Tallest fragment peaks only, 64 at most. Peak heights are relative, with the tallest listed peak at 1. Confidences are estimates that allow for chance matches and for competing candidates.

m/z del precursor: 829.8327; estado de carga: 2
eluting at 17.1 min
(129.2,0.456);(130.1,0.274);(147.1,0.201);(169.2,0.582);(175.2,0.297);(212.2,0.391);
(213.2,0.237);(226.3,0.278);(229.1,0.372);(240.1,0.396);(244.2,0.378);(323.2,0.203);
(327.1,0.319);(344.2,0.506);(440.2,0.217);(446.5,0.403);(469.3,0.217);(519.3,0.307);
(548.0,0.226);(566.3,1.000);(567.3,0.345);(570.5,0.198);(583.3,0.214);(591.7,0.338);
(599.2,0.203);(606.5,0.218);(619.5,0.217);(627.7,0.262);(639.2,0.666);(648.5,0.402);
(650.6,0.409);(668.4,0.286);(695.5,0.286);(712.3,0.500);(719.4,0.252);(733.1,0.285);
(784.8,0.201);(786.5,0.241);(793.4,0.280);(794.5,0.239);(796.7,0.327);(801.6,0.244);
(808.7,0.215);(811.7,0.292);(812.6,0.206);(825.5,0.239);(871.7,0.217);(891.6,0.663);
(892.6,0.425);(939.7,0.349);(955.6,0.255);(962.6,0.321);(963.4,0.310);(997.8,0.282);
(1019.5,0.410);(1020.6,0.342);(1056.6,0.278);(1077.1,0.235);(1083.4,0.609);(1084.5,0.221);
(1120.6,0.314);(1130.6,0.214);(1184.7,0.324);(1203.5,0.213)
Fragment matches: 175.2 y1 | 469.3 y3 | 583.3 y4 | 712.3 y5 | 825.5 y6 | 939.7 y7 | 1083.4 y9 | 1184.7 y10 | 229.1 b2 | 344.2 b3 | 212.2 b2-NH3 | 327.1 b3-NH3 | 1084.5 y9 13C
Best candidate: NNDMTGSNIENM(ox)M(ox)R
Est. probability: 0.99
Next best: none close
Modified residues: oxidation on M12 and oxidation on M13
Formula: C61H103N21O27S3
Mass error: +0.8 ppm
Protein: Large ribosomal subunit protein uL11 (rplK, P57150)
Precursor neutral mass: 1657.651 Da
Residues the ladder does not order: G6-S7

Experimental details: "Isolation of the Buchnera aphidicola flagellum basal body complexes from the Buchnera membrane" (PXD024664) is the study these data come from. Source organism: Buchnera aphidicola str. APS (Acyrthosiphon pisum). Tests a procedure to isolate flagellum basal body complexes from the membrane of the aphid endosymbiont Buchnera aphidicola. Samples were taken at five successive purification steps (lysate, pH 10, first spin, third spin, final pellet) and analysed by proteomics to follow the enrichment of flagellum-related proteins. Recorded for this sample: strain: APS (symbiont of Acyrthosiphon pisum); material: Buchnera cells isolated from pea aphids; host: Acyrthosiphon pisum line LSR1, 4th instar. Cleaved with trypsin. The instrument in this experiment was Orbitrap Fusion. Fragments were measured at unit resolution, so match them within 0.5 m/z.